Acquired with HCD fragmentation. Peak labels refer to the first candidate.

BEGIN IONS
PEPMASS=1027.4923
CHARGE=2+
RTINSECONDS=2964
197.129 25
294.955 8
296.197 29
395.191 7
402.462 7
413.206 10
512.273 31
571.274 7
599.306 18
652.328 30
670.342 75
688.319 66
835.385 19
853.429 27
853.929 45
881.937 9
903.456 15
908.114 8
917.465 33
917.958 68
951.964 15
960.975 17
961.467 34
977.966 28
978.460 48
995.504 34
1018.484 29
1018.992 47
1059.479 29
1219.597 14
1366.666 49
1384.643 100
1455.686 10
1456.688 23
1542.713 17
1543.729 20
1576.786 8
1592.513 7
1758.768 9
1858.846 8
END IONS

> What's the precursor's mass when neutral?
First m/z − 1.00728, then × 2: 2052.970 Da.

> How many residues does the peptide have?
The peptide is 20 residues long.

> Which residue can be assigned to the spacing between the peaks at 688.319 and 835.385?
With a residue mass of 147.068, phenylalanine (F) matches the gap of 147.066.

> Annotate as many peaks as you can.
197.129 (b2); 296.197 (b3); 413.206 (internal-PVSE); 512.273 (b5); 571.274 (internal-PVSESA); 599.306 (b6); 652.328 (b7-H2O); 670.342 (b7); 688.319 (y7); 835.385 (y8); 853.429 (b16++); 853.929 (b16++ iso1); 881.937 (b17++); 917.465 (b18++); 951.964 (b19-H2O++); 960.975 (b19++); 977.966 (y19++); 978.460 (y19++ iso1); 995.504 (b10); 1018.484 (precursor-H2O++); 1018.992 (precursor-H2O++ iso1); 1059.479 (y10); 1219.597 (b12); 1366.666 (b13); 1384.643 (y13); 1455.686 (y14); 1542.713 (y15); 1543.729 (y15 iso1)

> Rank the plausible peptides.
VPVSESAPLDSHFPLEGASD
Posterior probability: 0.99

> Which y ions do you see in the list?
y7, y8, y10, y13, y14, y15 and y19.

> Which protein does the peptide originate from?
Protocadherin alpha-12 (PCDHA12, Q9UN75), residues 140 to 159.

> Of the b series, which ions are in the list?
b2, b3, b5, b6, b7, b10, b12, b13, b16, b17, b18 and b19.

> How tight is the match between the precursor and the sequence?
The computed m/z is 1027.4893; the error is therefore +2.9 ppm.